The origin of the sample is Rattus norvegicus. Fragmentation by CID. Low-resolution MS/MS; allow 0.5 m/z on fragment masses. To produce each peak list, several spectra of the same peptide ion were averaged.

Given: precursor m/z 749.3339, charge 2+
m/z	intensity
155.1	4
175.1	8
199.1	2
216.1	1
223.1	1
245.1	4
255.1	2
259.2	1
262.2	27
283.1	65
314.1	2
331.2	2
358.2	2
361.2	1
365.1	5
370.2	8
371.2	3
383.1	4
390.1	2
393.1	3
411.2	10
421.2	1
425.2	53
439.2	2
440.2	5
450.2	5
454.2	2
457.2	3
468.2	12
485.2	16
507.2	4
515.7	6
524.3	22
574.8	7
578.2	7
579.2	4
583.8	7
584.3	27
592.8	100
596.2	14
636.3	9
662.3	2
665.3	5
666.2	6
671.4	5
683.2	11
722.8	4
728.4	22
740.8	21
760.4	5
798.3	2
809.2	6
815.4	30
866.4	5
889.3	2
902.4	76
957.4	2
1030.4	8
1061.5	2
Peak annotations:
- 175.1: y(1) +R
- 262.2: y(2) +S
- 425.2: y(3) +Y
- 524.3: y(4) +V
- 671.4: y(5) +F
- 728.4: y(6) +G
- 815.4: y(7) +S
- 902.4: y(8) +S
- 1030.4: y(9) +Q
- 515.7: y(9)^2
- 592.8: y(11)^2 +PG
- 636.3: y(12)^2 +S
- 314.1: b(3) +Q[-17.0265]DS
- 411.2: b(4) +P
- 468.2: b(5) +G
- 596.2: b(6) +Q
- 683.2: b(7) +S
- 245.1: y(2)-NH3
- 507.2: y(4)-NH3
- 393.1: b(4)-H2O
- 450.2: b(5)-H2O
- 578.2: b(6)-H2O
- 665.3: b(7)-H2O
- 666.2: b(7)-NH3
- 809.2: b(9)-H2O
- 957.4: b(10)-NH3
- 199.1: a(2)
- 383.1: a(4)
- 440.2: a(5)
- 584.3: y(11)-H2O^2 or y(11)-NH3^2
Peptide call: Q[-17.0265]DSPGQSSGFVYSR
Probability: 99%
Explained intensity: 73%
From protein: Cystathionine gamma-lyase (Cth, P18757)
Residues: 48-61
Protein's organism: Rattus norvegicus
Order not shown by the fragments: Q1-D2